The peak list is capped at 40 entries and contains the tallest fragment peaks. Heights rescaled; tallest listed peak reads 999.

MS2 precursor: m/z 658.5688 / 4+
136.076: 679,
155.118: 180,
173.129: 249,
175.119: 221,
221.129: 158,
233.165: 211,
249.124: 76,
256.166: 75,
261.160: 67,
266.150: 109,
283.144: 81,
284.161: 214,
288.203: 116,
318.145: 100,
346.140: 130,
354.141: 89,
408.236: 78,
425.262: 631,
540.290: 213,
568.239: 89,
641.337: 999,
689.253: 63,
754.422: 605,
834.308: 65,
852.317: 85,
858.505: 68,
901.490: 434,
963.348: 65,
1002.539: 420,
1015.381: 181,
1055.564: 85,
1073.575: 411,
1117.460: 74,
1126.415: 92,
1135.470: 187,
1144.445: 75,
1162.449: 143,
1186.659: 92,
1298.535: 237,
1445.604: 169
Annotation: y1 +R = 175.12 | y2 +I = 288.20 | y3 +H = 425.26 | y4 +D = 540.29 | y5 +T = 641.34 | y6 +I = 754.42 | y7 +F = 901.49 | y8 +T = 1002.54 | y9 +A = 1073.58 | y10 +I = 1186.66 | b2 +(ac)-LQ = 284.16 | b9 = 1135.47 | b9(2+) = 568.24 | b10 +Y = 1298.54 | b11 +F = 1445.60 | y3-NH3 = 408.24 | y9-H2O = 1055.56 | b2-H2O = 266.15 | b9-H2O = 1117.46 | a2 = 256.17 | internal TF-CO = 221.13 | internal FI-CO = 233.17 | internal TF = 249.12 | internal FI = 261.16 | internal TDH = 354.14 | Y immonium = 136.08
Ranking: {"(ac)-LQEGYDHSYYFIATFITDHIR": "high"}
Modifications: acetylation on the N-terminus
Monoisotopic mass: 2630.2442 Da
Precursor mass error: +0.7 ppm
Intensity explained: 81%
Bond coverage: 13 of 20
From protein: S-formylglutathione hydrolase (ESD, P10768)
Position in protein: 254-274
Organism: Homo sapiens
Residues the ladder does not order: L1-Q2, E3-Y9

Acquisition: Origin (species): Homo sapiens. Sample details: clinical group: histologically normal; time: fetal; material: heart; extract: SDS-PAGE gel protein fractionation; method: gel fractionation, LTQ Orbitrap Velos; fraction: 19. Protease for the digest: trypsin. The method of fragmentation was HCD.